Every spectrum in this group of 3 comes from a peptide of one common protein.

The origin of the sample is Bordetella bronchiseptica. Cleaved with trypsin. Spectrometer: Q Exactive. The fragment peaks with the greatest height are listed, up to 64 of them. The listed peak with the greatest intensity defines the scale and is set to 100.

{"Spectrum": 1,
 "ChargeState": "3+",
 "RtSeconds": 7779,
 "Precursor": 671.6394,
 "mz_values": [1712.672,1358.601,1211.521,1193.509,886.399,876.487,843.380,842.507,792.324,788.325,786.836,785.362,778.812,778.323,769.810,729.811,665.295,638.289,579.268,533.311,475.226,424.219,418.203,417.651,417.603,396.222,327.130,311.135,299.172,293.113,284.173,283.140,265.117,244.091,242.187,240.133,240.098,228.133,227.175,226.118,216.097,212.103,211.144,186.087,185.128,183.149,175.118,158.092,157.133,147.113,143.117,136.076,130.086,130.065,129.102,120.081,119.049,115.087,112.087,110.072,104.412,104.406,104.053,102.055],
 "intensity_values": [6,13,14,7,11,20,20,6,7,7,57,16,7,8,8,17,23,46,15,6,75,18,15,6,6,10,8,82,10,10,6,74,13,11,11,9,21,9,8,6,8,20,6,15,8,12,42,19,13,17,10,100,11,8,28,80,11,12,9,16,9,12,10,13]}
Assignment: QGAALNEGDRDTFYGGGER
Reliability: confident, 99%
Lower-ranked matches: nothing close
Peak labels: y1 +R 175.118, y4 +GGE 418.203, y5 +G 475.226, y6 +Y 638.289, y7 +F 785.362, y8 +T 886.399, y10^2 +RD 579.268, y12^2 +GD 665.295, y13^2 +E 729.811, y14^2 +N 786.836, y15^2 +L 843.380, b2 +QG 186.087, y14-NH3^2 778.323, b3-NH3 240.098, b4-NH3 311.135, b5-NH3 424.219, b12-NH3 1211.521, b13-NH3 1358.601, a2 158.092, internal-AL-CO 157.133, internal-AL 185.128, internal-NE-CO 216.097, internal-LN 228.133, internal-NE 244.091, internal-ALN 299.172, immonium E 102.055, immonium R-NH3 112.087, immonium F 120.081, immonium Y 136.076

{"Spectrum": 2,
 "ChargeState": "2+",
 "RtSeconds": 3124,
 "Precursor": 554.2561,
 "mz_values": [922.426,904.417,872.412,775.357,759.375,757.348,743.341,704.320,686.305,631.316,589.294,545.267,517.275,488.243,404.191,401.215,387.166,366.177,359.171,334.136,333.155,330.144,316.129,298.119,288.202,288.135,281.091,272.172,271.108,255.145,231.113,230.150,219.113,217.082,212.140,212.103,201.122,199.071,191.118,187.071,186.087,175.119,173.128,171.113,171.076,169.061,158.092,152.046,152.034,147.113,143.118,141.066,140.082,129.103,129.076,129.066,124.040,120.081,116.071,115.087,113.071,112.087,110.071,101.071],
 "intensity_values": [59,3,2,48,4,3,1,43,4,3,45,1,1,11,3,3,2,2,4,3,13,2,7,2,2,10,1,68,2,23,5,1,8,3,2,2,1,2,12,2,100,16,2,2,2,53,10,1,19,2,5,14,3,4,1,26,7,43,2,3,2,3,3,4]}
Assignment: GQFADTSEPR
Reliability: confident, 99%
Lower-ranked matches: nothing close
Peak labels: y1 +R 175.119, y2 +P 272.172, y3 +E 401.215, y4 +S 488.243, y5 +T 589.294, y6 +D 704.320, y7 +A 775.357, y8 +F 922.426, b2 +GQ 186.087, b3 +F 333.155, b4 +A 404.191, y2-NH3 255.145, y6-H2O 686.305, y7-H2O 757.348, y8-H2O 904.417, b2-NH3 169.061, b3-NH3 316.129, b4-NH3 387.166, a2 158.092, internal-AD 187.071, internal-FA-CO 191.118, internal-DT-H2O 199.071, internal-DT 217.082, internal-FA 219.113, immonium Q 101.071, immonium R-NH3 112.087, immonium F 120.081

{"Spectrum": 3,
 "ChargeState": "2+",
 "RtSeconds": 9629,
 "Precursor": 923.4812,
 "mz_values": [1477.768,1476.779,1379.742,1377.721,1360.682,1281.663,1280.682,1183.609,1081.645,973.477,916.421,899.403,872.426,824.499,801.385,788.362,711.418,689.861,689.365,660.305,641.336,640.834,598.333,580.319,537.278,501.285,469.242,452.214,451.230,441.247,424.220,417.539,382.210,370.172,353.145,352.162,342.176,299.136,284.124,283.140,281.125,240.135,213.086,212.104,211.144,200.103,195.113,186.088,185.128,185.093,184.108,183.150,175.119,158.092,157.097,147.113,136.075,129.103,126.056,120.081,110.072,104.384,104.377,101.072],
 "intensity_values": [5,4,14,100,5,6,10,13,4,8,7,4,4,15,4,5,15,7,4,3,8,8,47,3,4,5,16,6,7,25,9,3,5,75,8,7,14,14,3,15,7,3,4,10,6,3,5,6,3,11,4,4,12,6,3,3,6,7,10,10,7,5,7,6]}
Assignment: SPNAVPPPLTATYYAQR
Reliability: confident, 99%
Lower-ranked matches: nothing close
Peak labels: y1 +R 175.119, y4 +YAQ 537.278, y6 +TY 801.385, y7 +A 872.426, y8 +T 973.477, y10 +PL 1183.609, y11 +P 1280.682, y11^2 640.834, y12 +P 1377.721, y12^2 689.365, y13 +V 1476.779, b2 +SP 185.093, b3 +N 299.136, b4 +A 370.172, b5 +V 469.242, y1-NH3 158.092, y12-NH3 1360.682, b3-H2O 281.125, b4-H2O 352.162, b4-NH3 353.145, b5-H2O 451.230, b5-NH3 452.214, a2 157.097, a4 342.176, a5 441.247, internal-PL-CO 183.150, internal-PN-CO 184.108, internal-NA 186.088, internal-PP 195.113, internal-AQ 200.103, internal-PL 211.144, internal-PN 212.104, internal-PNA 283.140, internal-PNAV 382.210, immonium Q 101.072, immonium Y 136.075, y11^2 isotope 641.336

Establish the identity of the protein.
Oxidoreductase, FAD/FMN dependent (L490_1540, A0ABR4R986).

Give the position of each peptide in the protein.
SPNAVPPPLTATYYAQR (29-45), GQFADTSEPR (137-146), QGAALNEGDRDTFYGGGER (343-361).

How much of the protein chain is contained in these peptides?
That is 46 of 370 residues, so 12%.